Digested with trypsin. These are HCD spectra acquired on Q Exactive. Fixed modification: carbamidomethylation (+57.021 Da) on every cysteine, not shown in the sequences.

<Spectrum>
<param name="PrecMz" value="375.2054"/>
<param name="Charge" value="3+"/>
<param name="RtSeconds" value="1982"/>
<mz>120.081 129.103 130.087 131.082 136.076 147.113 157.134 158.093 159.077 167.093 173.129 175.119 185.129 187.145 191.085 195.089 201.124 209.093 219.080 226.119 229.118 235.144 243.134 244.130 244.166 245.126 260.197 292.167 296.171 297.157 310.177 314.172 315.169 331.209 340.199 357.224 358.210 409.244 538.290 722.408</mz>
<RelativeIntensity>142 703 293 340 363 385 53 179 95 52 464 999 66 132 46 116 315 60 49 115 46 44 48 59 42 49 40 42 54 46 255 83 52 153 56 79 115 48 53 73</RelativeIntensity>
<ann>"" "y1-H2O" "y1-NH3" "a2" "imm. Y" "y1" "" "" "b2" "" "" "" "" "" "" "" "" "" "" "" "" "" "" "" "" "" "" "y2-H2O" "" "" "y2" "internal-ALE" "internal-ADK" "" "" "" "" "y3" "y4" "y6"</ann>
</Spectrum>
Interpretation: SADKALEVYK 0.99
Mods: none; Calculated monoisotopic mass: 1122.5921 Da; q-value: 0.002; Observed mass: 1122.594 Da